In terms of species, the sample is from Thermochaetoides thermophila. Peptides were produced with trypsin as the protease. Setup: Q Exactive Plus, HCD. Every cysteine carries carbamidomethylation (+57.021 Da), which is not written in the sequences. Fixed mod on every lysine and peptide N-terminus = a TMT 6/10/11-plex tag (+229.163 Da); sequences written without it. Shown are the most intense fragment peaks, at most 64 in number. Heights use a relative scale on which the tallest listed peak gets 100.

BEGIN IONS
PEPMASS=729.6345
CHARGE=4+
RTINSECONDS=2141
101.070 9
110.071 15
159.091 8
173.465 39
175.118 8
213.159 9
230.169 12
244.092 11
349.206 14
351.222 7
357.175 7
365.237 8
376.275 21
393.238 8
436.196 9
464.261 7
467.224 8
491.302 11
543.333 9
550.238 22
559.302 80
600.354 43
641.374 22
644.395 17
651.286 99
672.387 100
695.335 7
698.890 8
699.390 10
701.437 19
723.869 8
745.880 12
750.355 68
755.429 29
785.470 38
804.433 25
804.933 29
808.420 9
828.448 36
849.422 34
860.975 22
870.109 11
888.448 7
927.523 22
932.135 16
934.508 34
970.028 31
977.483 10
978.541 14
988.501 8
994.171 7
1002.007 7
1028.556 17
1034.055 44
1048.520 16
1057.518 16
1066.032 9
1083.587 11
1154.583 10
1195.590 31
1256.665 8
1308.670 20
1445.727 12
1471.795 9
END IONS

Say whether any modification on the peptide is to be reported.
The answer is no.

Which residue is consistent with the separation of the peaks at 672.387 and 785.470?
Difference 113.083, in line with leucine or isoleucine (L/I) (residue mass 113.084).

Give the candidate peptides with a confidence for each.
QSNILQDIDTLHLFAQVVTNTCR - 0.99

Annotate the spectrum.
101.070 -> Imm-Q, 110.071 -> Imm-H, 175.118 -> y1, 230.169 -> tag ion, 244.092 -> internal QD, 357.175 -> internal LQD, 436.196 -> y3, 467.224 -> internal DTLH, 550.238 -> y4, 559.302 -> b3, 644.395 -> a4, 651.286 -> y5, 672.387 -> b4, 750.355 -> y6, 785.470 -> b5, 804.433 -> b12 2+, 804.933 -> b12 2+ iso1, 849.422 -> y7, 860.975 -> b13 2+, 934.508 -> b14 2+, 970.028 -> b15 2+, 977.483 -> y8, 1002.007 -> y17 2+, 1028.556 -> b7, 1034.055 -> b16 2+, 1048.520 -> y9, 1057.518 -> y18-NH3 2+, 1066.032 -> y18 2+, 1083.587 -> b17 2+, 1195.590 -> y10, 1256.665 -> b9, 1308.670 -> y11, 1445.727 -> y12

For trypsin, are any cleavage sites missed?
None present.

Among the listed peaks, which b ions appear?
b3, b4, b5, b7, b9, b12, b13, b14, b15, b16 and b17.

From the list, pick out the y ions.
y1, y3, y4, y5, y6, y7, y8, y9, y10, y11, y12, y17 and y18.